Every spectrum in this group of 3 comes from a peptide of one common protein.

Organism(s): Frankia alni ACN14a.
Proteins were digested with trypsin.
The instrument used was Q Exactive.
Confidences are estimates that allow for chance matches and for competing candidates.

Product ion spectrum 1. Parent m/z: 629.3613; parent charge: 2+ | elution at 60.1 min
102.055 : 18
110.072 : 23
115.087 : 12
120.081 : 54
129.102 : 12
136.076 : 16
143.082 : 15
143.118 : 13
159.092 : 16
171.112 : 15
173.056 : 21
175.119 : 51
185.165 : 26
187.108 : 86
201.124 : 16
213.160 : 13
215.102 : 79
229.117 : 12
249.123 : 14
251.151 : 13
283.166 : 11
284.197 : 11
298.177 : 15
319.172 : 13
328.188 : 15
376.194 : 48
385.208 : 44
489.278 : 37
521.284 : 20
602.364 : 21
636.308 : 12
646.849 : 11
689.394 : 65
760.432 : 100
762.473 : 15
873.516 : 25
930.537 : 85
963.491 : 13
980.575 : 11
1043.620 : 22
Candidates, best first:
  DVLGLASLLGSGR (99%)
Peak assignments: 143.118 internal-LG-CO; 171.112 internal-LG; 175.119 y1; 185.165 internal-VL-CO; 187.108 a2; 201.124 internal-SL; 213.160 internal-VL; 215.102 b2; 284.197 internal-LGL; 319.172 y3; 328.188 b3; 376.194 y4; 385.208 b4; 489.278 y5; 602.364 y6; 689.394 y7; 760.432 y8; 873.516 y9; 930.537 y10; 1043.620 y11

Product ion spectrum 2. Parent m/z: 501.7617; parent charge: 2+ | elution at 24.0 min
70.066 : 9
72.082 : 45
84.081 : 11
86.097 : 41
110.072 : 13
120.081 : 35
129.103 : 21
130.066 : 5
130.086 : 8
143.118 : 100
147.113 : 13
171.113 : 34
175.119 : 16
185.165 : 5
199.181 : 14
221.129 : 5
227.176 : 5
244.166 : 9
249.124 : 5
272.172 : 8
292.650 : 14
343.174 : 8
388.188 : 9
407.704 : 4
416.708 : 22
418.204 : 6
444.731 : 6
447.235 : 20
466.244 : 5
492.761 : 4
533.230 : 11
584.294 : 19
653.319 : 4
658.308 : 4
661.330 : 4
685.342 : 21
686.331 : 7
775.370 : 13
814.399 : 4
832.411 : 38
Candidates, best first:
  AVFTHGGWK (99%)
Peak assignments: 72.082 immonium V; 84.081 immonium K-NH3; 110.072 immonium H; 120.081 immonium F; 129.103 y1-H2O; 130.086 y1-NH3; 143.118 a2; 147.113 y1; 171.113 b2; 221.129 internal-FT-CO; 249.124 internal-FT; 292.650 y5 2+; 343.174 y6 2+; 407.704 y7-H2O 2+; 416.708 y7 2+; 447.235 y4; 466.244 y8 2+; 492.761 prec-H2O 2+; 584.294 y5; 685.342 y6; 814.399 y7-H2O; 832.411 y7

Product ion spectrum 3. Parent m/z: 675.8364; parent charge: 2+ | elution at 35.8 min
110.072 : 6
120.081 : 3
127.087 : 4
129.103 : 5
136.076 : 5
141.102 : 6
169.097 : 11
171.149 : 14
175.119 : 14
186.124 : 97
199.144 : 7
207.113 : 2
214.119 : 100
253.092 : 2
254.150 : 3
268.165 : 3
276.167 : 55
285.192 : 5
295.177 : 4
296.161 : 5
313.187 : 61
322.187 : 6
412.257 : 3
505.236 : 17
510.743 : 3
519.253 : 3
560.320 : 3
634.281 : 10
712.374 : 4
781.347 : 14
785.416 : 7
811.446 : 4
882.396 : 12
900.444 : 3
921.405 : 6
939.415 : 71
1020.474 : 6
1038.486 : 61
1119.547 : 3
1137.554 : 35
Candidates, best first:
  NVVVGTFEGGDTR (99%)
Peak assignments: 120.081 immonium F; 171.149 internal-VV-CO; 175.119 y1; 186.124 a2; 199.144 internal-VV; 214.119 b2; 276.167 y2; 285.192 a3; 295.177 b3-H2O; 296.161 b3-NH3; 313.187 b3; 412.257 b4; 505.236 y5; 510.743 y10-H2O 2+; 634.281 y6; 781.347 y7; 882.396 y8; 921.405 y9-H2O; 939.415 y9; 1020.474 y10-H2O; 1038.486 y10; 1119.547 y11-H2O; 1137.554 y11

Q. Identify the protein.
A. Low molecular weight antigen MTB12-like C-terminal domain-containing protein (FRAAL1327, Q0RR36).

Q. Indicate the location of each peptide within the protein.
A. NVVVGTFEGGDTR (118-130), AVFTHGGWK (324-332), DVLGLASLLGSGR (340-352).

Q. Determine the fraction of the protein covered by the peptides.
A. 35 of 353 amino acid residues (10%).